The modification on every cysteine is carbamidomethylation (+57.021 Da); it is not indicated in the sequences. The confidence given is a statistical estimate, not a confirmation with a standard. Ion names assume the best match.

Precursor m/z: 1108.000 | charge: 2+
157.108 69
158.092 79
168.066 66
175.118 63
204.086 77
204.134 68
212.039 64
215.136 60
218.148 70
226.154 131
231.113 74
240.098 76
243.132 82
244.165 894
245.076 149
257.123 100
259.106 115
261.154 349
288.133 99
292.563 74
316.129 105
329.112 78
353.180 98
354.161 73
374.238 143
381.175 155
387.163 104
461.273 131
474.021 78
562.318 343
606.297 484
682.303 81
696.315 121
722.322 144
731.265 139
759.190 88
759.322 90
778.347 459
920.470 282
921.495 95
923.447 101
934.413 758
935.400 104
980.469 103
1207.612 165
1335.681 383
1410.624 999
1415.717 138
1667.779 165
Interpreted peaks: 204.13: y2, 261.15: y3, 374.24: y4, 461.27: y5, 562.32: y6, 920.47: y9, 1207.61: y12, 1335.68: y14, 259.11: b2-H2O, 316.13: b3-H2O, 387.16: b4-H2O, 731.27: b7-NH3
Best candidate: EFGANDNMGASSITQETSLGGK picked at isotope +1 (70%); alternatively EFGAN(+0.98)DNMGASSITQETSLGGK (10%); alternatively EFGANDN(+0.98)MGASSITQETSLGGK (5%)
Neutral mass: 2213.985 Da (M+1 peak)

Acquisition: Species sampled: Homo sapiens. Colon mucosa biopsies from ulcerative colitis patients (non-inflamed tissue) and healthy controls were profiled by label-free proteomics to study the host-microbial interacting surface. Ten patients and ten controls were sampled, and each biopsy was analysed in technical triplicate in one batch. Sample conditions: material: colon mucosa biopsy (sigmoid); clinical group: healthy control; method: nanoLC C18, Q Exactive Plus, positive DDA, label-free. Protease for the digest: trypsin. For these spectra the fragmentation method was HCD.